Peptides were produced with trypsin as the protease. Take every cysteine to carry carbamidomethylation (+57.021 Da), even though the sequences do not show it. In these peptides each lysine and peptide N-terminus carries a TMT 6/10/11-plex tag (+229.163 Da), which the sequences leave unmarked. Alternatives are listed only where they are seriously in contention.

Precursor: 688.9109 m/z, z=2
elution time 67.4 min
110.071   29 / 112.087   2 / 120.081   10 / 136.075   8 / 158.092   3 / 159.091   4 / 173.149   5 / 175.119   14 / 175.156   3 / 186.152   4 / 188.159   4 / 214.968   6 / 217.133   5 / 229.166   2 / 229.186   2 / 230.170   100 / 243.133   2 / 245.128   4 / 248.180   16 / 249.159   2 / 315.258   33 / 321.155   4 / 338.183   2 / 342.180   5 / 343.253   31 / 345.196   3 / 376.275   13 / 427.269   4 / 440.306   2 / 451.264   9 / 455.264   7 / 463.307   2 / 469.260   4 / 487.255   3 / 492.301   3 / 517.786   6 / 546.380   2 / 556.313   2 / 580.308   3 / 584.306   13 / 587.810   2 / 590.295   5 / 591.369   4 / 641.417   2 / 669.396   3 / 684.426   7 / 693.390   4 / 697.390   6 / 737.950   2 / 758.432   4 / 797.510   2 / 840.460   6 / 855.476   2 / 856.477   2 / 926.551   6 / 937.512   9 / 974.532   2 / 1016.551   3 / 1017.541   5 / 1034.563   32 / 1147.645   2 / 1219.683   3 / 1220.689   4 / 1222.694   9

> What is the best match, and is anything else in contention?
LPPFIEIYR [0.99]

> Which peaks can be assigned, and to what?
230.170 [intact tag]; 315.258 [a1+]; 1034.563 [y8+]; 343.253 [b1+]; 175.119 [y1+]; 584.306 [int PPFIE]; 120.081 [imm. F]; 451.264 [y3+]; 937.512 [y7+]; 136.075 [imm. Y]; 684.426 [b4+]; 455.264 [int PPFI]; 517.786 [y8++]; 697.390 [int PPFIEI]; 926.551 [b6+]; 840.460 [y6+]; 342.180 [int PPF]; 217.133 [int PF-CO]; 1017.541 [y8-NH3+]; 693.390 [y5+]; 321.155 [y2-NH3+]; 469.260 [y7++]; 245.128 [int PF]; 158.092 [y1-NH3+]; 487.255 [int PFIE]; 580.308 [y4+]; 1016.551 [y8-H2O+]; 243.133 [int IE]; 797.510 [b5+]; 338.183 [y2+]; 440.306 [b2+]; 112.087 [imm. R-NH3]

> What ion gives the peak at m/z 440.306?
The peak at m/z 440.306 comes from b2+, that is, the first 2 residues (LP), charge 1+.